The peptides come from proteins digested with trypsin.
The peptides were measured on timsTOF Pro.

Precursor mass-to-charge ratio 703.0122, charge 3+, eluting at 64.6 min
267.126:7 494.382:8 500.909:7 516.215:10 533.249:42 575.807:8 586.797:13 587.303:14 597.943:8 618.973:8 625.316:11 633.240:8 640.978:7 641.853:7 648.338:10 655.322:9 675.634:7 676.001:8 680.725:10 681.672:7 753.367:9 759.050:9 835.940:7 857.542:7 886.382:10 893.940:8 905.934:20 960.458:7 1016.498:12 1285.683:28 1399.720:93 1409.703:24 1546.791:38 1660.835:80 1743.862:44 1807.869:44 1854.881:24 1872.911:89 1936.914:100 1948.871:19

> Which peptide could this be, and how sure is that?
AVEM(ox)NFNLRPIC(cam)IPC(cam)TR
Reliability: secure
Also possible: none found

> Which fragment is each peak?
533.249 [y4] | 267.126 [y4 2+] | 1016.498 [y8] | 586.797 [y9 2+] | 1285.683 [y10] | 1399.720 [y11] | 1546.791 [y12] | 1660.835 [y13] | 1807.869 [y14] | 1936.914 [y15] | 1743.862 [y14-CH4SO] | 1872.911 [y15-CH4SO] | 587.303 [y9 2+ 13C]

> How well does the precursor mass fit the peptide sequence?
Calc. m/z 703.0130, error -1.2 ppm.